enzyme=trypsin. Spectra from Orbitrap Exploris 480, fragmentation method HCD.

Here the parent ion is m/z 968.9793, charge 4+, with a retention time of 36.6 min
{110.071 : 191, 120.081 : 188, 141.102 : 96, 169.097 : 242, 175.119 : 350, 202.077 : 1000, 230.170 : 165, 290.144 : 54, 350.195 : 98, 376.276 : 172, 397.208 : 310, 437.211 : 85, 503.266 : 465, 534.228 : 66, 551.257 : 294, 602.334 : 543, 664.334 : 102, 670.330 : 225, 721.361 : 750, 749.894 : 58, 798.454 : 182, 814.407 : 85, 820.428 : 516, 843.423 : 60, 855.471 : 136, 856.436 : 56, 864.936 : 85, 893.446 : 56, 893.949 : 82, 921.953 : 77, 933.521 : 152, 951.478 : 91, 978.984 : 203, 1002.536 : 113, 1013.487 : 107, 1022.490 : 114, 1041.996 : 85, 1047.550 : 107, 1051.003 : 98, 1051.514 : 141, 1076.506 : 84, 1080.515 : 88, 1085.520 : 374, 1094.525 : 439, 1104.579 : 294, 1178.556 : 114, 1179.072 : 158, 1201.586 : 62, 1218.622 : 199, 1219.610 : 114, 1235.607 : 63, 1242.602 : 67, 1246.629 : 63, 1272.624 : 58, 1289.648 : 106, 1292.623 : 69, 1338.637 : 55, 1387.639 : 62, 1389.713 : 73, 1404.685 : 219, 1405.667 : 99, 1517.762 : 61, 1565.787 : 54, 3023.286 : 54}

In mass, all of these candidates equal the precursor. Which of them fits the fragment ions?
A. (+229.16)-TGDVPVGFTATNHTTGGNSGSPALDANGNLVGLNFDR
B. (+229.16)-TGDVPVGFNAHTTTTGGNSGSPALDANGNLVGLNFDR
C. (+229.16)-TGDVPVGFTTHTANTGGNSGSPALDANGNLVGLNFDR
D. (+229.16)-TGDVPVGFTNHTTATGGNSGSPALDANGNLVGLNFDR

(A)

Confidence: 99%
Fragment assignments:
m/z 110.071: imm H
m/z 120.081: imm F
m/z 141.102: internal PA-CO
m/z 169.097: internal PA
m/z 175.119: y1
m/z 230.170: whole tag
m/z 290.144: y2
m/z 397.208: internal PALD
m/z 437.211: y3
m/z 503.266: b3
m/z 534.228: y4-NH3
m/z 551.257: y4
m/z 602.334: b4
m/z 664.334: y5
m/z 721.361: y6
m/z 798.454: b6
m/z 814.407: b14^2+
m/z 820.428: y7
m/z 843.423: y16^2+
m/z 855.471: b7
m/z 856.436: b15-NH3^2+
m/z 864.936: b15^2+
m/z 893.446: b16^2+
m/z 893.949: b16^2+ M+1
m/z 921.953: b17^2+
m/z 933.521: y8
m/z 978.984: b18^2+
m/z 1002.536: b8
m/z 1013.487: b19-H2O^2+
m/z 1022.490: b19^2+
m/z 1041.996: b20-H2O^2+
m/z 1047.550: y9
m/z 1051.003: b20^2+
m/z 1085.520: b21-H2O^2+
m/z 1094.525: b21^2+
m/z 1104.579: y10
m/z 1178.556: b23^2+
m/z 1201.586: y11-NH3
m/z 1218.622: y11
m/z 1242.602: y25^2+
m/z 1272.624: y12-NH3
m/z 1289.648: y12
m/z 1292.623: b25^2+
m/z 1387.639: y13-NH3
m/z 1389.713: b12
m/z 1404.685: y13
m/z 1517.762: y14